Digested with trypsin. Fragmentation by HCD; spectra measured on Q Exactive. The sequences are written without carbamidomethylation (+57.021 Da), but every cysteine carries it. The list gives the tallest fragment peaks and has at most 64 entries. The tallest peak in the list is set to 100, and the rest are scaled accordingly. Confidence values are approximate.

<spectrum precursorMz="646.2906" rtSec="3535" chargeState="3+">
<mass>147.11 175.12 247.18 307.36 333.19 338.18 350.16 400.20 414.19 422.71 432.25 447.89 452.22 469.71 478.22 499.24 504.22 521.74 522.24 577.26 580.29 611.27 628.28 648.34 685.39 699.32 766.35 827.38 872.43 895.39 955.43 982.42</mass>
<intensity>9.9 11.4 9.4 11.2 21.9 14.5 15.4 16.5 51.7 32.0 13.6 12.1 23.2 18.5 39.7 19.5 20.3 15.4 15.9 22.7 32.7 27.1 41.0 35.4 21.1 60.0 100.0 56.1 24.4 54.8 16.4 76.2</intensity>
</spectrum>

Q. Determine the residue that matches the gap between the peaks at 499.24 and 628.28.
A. Observed 129.04, residue mass 129.04, matched to glutamate (E).

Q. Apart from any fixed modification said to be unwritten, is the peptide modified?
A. Yes. Present: cyclisation to pyroglutamate on the N-terminus.

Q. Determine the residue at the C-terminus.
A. That is arginine (R).

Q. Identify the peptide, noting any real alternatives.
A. (pyro)-QLHHEAQQSEGEQNYR
Confidence in the match: 0.99
Competing matches: n/a

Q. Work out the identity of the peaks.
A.
mz,ion
175.12,y1
338.18,y2
350.16,b6++
414.19,b7++
452.22,y3
469.71,b8-NH3++
478.22,b8++
499.24,b4
521.74,b9++
522.24,b9++ 13C
577.26,b10-H2O++
580.29,y4
628.28,b5
699.32,b6
766.35,y6
827.38,b7
895.39,y7
955.43,b8
982.42,y8

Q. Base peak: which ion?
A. m/z 766.35 = y6; the last 6 residues (GEQNYR), charge 1+.